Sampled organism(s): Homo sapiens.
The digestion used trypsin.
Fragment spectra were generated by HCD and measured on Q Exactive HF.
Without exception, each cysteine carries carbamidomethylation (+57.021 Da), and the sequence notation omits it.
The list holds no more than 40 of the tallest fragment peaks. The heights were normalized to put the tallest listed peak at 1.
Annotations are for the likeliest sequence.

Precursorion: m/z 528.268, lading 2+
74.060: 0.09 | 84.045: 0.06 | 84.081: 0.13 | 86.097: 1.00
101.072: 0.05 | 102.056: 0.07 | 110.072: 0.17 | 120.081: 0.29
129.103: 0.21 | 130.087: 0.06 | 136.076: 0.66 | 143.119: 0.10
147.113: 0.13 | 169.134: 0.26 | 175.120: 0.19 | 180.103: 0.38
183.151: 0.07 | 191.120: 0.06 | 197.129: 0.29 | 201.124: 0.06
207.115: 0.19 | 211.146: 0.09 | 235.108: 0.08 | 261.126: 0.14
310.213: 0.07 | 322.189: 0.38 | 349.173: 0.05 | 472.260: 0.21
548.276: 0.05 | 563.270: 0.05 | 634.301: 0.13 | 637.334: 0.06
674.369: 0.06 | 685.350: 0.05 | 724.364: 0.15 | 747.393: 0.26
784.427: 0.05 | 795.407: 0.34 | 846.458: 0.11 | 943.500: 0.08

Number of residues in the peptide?
The peptide is 9 residues long.

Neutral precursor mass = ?
1054.521 Da, found by subtracting 1.00728 from the m/z and multiplying the difference by 2.

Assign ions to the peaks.
175.120 (y_1 +R), 322.189 (y_2 +F), 637.334 (y_5 +LSD), 724.364 (y_6 +S), 795.407 (y_7 +A), 261.126 (b_2 +LM(+15.99)), 197.129 (b_2-CH4SO), 86.097 (imm. L/I), 120.081 (imm. F)

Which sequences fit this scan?
LM(+15.99)ASLSDFR [0.99]
Likely also present: IPVIAVDSDK, 2+, precursor 528.81. Ions: 147.113 (y_1), 211.146 (b_2), 310.213 (b_3), 349.173 (y_3), 563.270 (y_5), 747.393 (y_7), 846.458 (y_8)